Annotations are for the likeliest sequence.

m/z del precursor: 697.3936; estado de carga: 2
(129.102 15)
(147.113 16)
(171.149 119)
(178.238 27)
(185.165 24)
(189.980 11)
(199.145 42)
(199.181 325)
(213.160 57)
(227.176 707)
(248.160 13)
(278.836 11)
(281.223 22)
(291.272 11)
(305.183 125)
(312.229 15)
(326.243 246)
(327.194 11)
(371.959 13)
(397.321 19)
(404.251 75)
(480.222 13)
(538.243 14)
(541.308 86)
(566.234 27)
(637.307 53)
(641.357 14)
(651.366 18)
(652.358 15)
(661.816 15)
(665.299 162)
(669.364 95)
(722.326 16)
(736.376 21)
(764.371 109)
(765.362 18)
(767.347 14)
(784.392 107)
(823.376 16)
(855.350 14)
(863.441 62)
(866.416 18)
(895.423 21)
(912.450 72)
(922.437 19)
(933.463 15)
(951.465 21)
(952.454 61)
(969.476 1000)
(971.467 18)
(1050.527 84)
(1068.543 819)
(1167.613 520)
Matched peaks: y1 +K = 147.113, y2 +T = 248.160, y3 +G = 305.183, y4 +V = 404.251, y5 +H = 541.308, y6 +Q = 669.364, y7 +D = 784.392, y8 +Q = 912.450, y9 +G = 969.476, y10 +V = 1068.543, y11 +V = 1167.613, b2 +IL = 227.176, b3 +V = 326.243, y1-H2O = 129.102, y6-H2O = 651.366, y8-NH3 = 895.423, y9-H2O = 951.465, y9-NH3 = 952.454, y10-H2O = 1050.527, a2 = 199.181, internal VV-CO = 171.149, internal LV-CO = 185.165, internal VV = 199.145, internal LV = 213.160, internal LVV = 312.229, internal DQHV = 480.222
Possible identities:
#1 ILVVGQDQHVGTK (99%)
Mods: none; Theoretical neutral mass: 1392.7725 Da; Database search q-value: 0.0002; Measured neutral mass: 1392.773 Da

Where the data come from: The study covers Spodoptera frugiperda and Trichoplusia ni. Experimental condition: strain: High Five; material: cells; extract: tryptic peptides, high pH reversed-phase prefractionated; method: MaxQuant Andromeda peak list, HCD FTMS. The proteins had been digested by trypsin. The software merged each recognised isotope cluster into one peak at charge 1.